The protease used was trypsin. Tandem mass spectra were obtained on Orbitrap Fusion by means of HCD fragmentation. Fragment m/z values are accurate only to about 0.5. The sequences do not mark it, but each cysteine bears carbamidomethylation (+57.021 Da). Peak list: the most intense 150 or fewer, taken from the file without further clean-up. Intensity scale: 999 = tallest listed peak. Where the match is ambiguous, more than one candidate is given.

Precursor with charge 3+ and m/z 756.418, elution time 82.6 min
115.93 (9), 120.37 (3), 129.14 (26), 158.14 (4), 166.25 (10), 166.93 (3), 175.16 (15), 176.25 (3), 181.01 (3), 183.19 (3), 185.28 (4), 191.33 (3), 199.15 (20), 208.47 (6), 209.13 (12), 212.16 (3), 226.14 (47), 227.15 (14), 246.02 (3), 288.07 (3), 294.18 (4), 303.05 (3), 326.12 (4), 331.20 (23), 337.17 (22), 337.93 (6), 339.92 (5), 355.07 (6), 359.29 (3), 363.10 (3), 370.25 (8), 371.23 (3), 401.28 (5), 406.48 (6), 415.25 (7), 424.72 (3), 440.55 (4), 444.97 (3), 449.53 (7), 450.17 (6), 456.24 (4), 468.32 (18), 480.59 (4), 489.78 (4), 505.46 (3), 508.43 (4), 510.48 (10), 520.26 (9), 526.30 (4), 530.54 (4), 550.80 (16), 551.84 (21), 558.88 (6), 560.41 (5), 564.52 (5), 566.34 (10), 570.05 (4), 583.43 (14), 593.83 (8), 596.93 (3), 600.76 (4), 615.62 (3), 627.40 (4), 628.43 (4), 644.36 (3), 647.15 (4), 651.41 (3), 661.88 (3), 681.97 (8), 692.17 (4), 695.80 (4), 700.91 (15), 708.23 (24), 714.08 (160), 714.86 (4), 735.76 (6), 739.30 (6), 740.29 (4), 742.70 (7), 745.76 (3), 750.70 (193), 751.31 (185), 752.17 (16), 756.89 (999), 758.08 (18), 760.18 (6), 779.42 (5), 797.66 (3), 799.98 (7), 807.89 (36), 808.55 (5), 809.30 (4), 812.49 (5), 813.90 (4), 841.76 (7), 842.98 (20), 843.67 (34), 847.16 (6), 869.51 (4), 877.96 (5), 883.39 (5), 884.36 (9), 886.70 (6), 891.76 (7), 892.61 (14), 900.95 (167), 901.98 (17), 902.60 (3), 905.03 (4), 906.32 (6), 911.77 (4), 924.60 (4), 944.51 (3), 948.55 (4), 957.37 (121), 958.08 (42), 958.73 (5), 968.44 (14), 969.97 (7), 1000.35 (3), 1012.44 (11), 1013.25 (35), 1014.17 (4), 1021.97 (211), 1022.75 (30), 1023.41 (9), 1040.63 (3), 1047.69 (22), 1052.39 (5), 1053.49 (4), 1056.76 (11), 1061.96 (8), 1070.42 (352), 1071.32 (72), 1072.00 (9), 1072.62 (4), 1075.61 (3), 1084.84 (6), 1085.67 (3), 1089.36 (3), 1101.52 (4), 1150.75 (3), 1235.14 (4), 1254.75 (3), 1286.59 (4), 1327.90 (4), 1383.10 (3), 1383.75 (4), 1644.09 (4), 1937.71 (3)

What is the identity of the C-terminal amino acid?
Arginine (R).

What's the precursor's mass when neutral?
The neutral mass is 2266.232 Da, from (m/z − 1.00728) × 3.

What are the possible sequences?
KPEIDATLVAESIAQQLERR, confident, 99%

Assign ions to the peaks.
{"166.25": "y(2) 2+", "175.16": "y(1)", "209.13": "b(2)-NH3", "226.14": "b(2)", "331.20": "y(2)", "337.17": "b(3)-H2O", "415.25": "y(6) 2+", "468.32": "b(4)", "550.80": "y(9) 2+", "566.34": "b(5)-NH3", "583.43": "b(5)", "714.08": "y(19) 3+", "750.70": "prec-H2O 3+", "807.89": "y(14) 2+", "842.98": "y(15) 2+", "900.95": "y(16) 2+", "957.37": "y(17) 2+", "1012.44": "y(18)-H2O 2+", "1021.97": "y(18) 2+", "1070.42": "y(19) 2+"}

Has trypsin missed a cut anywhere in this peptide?
1 found, after R19.

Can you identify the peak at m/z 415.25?
The m/z 415.25 peak is y(6) 2+, meaning the last 6 residues (QQLERR), charge 2+.

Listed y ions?
y1, y2, y6, y9, y14, y15, y16, y17, y18 and y19.

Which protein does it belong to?
Small ribosomal subunit protein uS3 (rpsC, A0A1S1P4Z3), residues 108 to 127.